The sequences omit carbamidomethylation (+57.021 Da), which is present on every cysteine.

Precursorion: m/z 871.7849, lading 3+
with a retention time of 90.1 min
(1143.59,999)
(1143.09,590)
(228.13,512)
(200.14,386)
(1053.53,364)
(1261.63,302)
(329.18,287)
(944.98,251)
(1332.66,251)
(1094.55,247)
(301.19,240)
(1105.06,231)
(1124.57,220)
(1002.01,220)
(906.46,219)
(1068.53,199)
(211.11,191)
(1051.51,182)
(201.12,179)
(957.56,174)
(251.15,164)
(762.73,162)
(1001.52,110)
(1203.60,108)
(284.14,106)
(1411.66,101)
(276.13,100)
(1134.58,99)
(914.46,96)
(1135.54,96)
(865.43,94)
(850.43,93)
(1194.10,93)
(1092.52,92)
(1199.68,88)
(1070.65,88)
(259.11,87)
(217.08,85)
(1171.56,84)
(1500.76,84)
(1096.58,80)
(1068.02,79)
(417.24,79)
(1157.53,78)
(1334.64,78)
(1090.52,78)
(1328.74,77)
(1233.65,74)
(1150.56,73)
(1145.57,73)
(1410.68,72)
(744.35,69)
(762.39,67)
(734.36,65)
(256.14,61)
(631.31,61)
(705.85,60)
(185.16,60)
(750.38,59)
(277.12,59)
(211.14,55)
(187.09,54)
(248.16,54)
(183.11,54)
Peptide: NLTPWISNELLAHAFGVFGELER, probability 99%
Modified residues: none | Monoisotopic mass: 2612.3387 Da | Intensity explained: 61% | Cleavages seen: 12 of 22 | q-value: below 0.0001
Assignments: int. IS-H2O 183.11, a2 200.14, int. IS 201.12, b2-NH3 211.11, b2 228.13, int. PW-CO 256.14, int. AFG 276.13, int. PW 284.14, a3 301.19, b3 329.18, y3 417.24, y6 750.38, y8 906.46, y17++ 944.98, y18++ 1001.52, y18++ M+1 1002.01, y9 1053.53, y19++ 1094.55, y10 1124.57, y20++ 1143.09, y20++ M+1 1143.59, y11 1261.63, y12 1332.66

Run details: The sample originates from Nasonia vitripennis. enzyme=trypsin. Data acquired on Q Exactive HF.